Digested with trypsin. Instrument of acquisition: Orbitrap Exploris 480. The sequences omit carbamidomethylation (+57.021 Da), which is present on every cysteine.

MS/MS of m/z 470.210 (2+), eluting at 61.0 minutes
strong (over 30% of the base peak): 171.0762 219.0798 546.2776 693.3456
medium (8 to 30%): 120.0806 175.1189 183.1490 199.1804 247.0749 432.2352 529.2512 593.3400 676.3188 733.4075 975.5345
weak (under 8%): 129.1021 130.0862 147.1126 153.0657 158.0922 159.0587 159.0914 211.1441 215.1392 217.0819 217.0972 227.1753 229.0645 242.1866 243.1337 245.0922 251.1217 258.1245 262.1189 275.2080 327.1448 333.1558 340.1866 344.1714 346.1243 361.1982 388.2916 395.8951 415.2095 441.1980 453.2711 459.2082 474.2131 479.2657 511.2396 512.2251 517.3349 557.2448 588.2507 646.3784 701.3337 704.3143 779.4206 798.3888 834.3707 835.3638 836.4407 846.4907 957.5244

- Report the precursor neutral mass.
  By the relation M = (m/z − 1.00728) × 2, M is 938.405 Da.

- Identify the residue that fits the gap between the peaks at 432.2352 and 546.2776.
  Gap: 114.0424 | Match: asparagine (N) | Residue mass: 114.0429

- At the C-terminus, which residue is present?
  Arginine [R].

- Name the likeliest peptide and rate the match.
  DMFNAWR (high)

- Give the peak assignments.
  [(120.0806, "immonium F"), (158.0922, "y1-NH3"), (159.0914, "immonium W"), (175.1189, "y1"), (219.0798, "a2"), (229.0645, "b2-H2O"), (247.0749, "b2"), (258.1245, "int AW"), (262.1189, "int FN"), (333.1558, "int FNA"), (344.1714, "y2-NH3"), (361.1982, "y2"), (415.2095, "y3-NH3"), (432.2352, "y3"), (529.2512, "y4-NH3"), (546.2776, "y4"), (676.3188, "y5-NH3"), (693.3456, "y5")]